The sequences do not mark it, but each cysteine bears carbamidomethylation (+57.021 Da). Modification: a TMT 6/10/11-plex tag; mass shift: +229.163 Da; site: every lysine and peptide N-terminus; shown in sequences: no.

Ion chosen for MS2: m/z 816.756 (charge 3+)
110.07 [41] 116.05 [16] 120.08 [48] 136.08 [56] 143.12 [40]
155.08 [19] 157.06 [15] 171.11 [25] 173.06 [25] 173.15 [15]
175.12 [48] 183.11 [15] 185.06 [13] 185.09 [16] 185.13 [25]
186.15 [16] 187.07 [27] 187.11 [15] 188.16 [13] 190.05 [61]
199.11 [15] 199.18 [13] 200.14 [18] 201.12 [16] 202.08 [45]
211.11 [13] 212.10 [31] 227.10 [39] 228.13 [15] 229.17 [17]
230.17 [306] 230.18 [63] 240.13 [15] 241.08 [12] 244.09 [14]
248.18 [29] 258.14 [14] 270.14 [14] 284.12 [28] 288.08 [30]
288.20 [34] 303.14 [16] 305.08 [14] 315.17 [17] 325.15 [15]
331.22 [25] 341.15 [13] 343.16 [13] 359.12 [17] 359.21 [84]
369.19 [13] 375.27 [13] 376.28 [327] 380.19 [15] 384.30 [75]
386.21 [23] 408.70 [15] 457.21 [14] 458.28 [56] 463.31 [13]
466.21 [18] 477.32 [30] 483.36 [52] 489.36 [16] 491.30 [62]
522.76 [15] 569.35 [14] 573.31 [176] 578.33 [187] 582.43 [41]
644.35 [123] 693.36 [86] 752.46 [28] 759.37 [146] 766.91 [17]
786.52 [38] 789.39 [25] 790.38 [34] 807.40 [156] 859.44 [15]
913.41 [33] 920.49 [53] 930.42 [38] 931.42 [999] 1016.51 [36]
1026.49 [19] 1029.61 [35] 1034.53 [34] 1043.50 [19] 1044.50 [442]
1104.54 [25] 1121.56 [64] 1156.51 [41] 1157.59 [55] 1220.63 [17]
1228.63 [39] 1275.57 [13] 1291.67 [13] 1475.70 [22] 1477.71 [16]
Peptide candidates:
1. EVDADGDLIAVSNLNDSDK - 99%
Mods: only the fixed ones | Monoisotopic mass: 2447.2433 Da | Bond coverage: 17 of 18 | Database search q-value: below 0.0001 | From protein: Gasdermin-E (GSDME, O60443)
Identified fragments: y1 = 376.28, y2 = 491.30, y3 = 578.33, y4 = 693.36, y5 = 807.40, y6 = 920.49, y7 = 1034.53, y8 = 1121.56, y9 = 1220.63, y10 = 1291.67, b1 = 359.21, b2 = 458.28, b3 = 573.31, b4 = 644.35, b5 = 759.37, b7 = 931.42, b8 = 1044.50, b9 = 1157.59, b10 = 1228.63, y5-H2O = 789.39, y5-NH3 = 790.38, y8-NH3 = 1104.54, b7-H2O = 913.41, b8-H2O = 1026.49, a1 = 331.22, a8 = 1016.51, internal AV-CO = 143.12, internal AV = 171.11, internal DG = 173.06, internal IA = 185.13, internal DA = 187.07, internal VS = 187.11, internal NL-CO = 200.14, internal SN = 202.08, internal NL = 228.13, internal AVS-H2O = 240.13, internal ADG = 244.09, internal AVS = 258.14, internal DGD = 288.08, internal SNL = 315.17, internal LND = 343.16, internal DADG = 359.12, whole tag = 230.17

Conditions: The sample under study is from Homo sapiens. Recorded for this sample: run type: fraction series; material: cells; fraction: 2. Proteolysis was carried out with trypsin. These are HCD spectra acquired on Q Exactive HF.